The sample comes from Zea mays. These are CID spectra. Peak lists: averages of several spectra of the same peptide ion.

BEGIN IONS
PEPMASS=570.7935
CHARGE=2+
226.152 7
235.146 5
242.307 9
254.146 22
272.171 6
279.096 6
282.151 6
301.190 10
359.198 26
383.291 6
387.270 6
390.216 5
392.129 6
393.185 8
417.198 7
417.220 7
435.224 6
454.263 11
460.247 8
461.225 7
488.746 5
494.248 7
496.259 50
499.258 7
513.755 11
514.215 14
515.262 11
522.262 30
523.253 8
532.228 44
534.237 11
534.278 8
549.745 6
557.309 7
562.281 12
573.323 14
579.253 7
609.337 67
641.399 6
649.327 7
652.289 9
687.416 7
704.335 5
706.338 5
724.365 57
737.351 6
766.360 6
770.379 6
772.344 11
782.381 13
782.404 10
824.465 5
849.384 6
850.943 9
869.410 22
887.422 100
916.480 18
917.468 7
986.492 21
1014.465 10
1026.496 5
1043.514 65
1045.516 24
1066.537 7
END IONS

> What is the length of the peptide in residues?
10 residues.

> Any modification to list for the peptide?
No modification to report.

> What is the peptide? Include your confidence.
PGVYDIHSPR (near certain)

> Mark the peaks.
[(226.152, "a3"), (254.146, "b3"), (272.171, "y2"), (279.096, "YD internal"), (359.198, "y3"), (417.220, "b4"), (435.224, "y7-H2O(2+)"), (496.259, "y4"), (513.755, "y9-NH3(2+)"), (514.215, "b5-H2O"), (522.262, "y9(2+)"), (532.228, "b5"), (562.281, "precursor-NH3(2+)"), (609.337, "y5"), (706.338, "y6-H2O"), (724.365, "y6"), (782.381, "b7"), (869.410, "b8"), (887.422, "y7"), (986.492, "y8"), (1026.496, "y9-NH3"), (1043.514, "y9")]